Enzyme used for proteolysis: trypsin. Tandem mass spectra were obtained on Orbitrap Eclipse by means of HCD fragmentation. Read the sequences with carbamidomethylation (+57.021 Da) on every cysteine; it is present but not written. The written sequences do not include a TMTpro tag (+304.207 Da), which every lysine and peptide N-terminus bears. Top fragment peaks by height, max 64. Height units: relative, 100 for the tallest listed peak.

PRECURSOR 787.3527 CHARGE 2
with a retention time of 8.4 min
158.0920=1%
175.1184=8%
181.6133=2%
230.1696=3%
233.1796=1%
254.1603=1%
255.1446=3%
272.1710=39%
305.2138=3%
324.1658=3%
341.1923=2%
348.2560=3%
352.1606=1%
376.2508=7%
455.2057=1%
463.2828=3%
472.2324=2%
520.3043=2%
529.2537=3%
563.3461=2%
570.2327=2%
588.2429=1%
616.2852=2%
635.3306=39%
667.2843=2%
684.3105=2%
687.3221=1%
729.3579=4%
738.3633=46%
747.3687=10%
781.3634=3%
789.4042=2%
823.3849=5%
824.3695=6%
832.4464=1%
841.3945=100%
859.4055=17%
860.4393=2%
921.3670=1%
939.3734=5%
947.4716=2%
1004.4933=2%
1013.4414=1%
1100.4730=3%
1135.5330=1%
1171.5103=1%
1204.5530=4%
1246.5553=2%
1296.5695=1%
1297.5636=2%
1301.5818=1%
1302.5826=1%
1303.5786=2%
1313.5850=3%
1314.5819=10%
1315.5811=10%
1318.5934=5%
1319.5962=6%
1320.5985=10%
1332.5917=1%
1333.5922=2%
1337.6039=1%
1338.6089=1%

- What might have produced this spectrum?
  ASGDPGASGMS[Phospho]PR
Match confidence: 99%
Other contenders: none found

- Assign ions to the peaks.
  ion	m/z
y9-H3PO4	841.3945
p-H3PO4(2+)	738.3633
y2	272.1710
b4	635.3306
y1	175.1184
b1	376.2508
y9	939.3734
b11-H3PO4	1204.5530
y2-NH3	255.1446
y12-H3PO4	1100.4730
a1	348.2560
b2	463.2828
y5-H3PO4	529.2537
tag ion	305.2138
b6	789.4042
b7	860.4393
y3-H3PO4	341.1923
b9	1004.4933
y6-H3PO4	616.2852
y4-H3PO4	472.2324
b8	947.4716
b3	520.3043
y2-H2O	254.1603
y11-H3PO4	1013.4414
a7	832.4464
y7-H3PO4	687.3221
b10	1135.5330
y1-NH3	158.0920
y9-H2O	921.3670

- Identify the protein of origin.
  Putative RNA-binding protein 15B (RBM15B, Q8NDT2), residues 99 to 111.

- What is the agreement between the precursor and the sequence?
  theoretical_mz=787.3537; error=-1.2 ppm.

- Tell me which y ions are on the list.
  y1, y2 and y9.

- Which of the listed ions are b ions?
  b1, b2, b3, b4, b6, b7, b8, b9 and b10.